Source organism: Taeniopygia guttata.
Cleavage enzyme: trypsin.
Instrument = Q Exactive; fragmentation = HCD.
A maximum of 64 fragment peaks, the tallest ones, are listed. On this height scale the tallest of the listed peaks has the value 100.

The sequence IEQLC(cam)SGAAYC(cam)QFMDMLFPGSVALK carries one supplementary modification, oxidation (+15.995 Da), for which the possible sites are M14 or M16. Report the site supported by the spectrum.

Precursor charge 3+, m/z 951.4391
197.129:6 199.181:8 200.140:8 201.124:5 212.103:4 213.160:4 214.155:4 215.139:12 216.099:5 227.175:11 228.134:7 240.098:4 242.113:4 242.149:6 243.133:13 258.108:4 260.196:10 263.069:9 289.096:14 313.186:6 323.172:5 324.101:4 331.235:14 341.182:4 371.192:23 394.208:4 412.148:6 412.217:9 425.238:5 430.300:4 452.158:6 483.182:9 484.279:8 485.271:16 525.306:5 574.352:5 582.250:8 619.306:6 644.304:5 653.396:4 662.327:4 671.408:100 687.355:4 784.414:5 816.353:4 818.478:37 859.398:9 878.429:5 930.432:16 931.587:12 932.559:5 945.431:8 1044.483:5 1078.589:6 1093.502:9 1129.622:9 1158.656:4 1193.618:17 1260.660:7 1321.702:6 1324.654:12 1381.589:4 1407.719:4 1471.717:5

The modification must be on M16, not on M14, to fit y10 at 1078.589 and y11 at 1193.618. The modification is assigned to M16: IEQLC(cam)SGAAYC(cam)QFMDM(ox)LFPGSVALK.

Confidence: 99%
Assignments:
260.20 y2
331.24 y3
430.30 y4
574.35 y6
671.41 y7
818.48 y8
1078.59 y10
1193.62 y11
1324.65 y12
1471.72 y13
243.13 b2
371.19 b3
484.28 b4
644.30 b5
859.40 b8
930.43 b9
1093.50 b10
1381.59 b12
653.40 y7-H2O
1129.62 y11-CH4SO
1260.66 y12-CH4SO
215.14 a2
945.43 precursor-H2O+++
214.16 internal QL-CO
216.10 internal SGA
240.10 internal EQ-H2O
242.11 internal PGS
242.15 internal QL
258.11 internal EQ
263.07 internal DM(ox)
289.10 internal C(cam)Q
324.10 internal YC(cam)
341.18 internal PGSV
412.22 internal PGSVA
452.16 internal YC(cam)Q
525.31 internal PGSVAL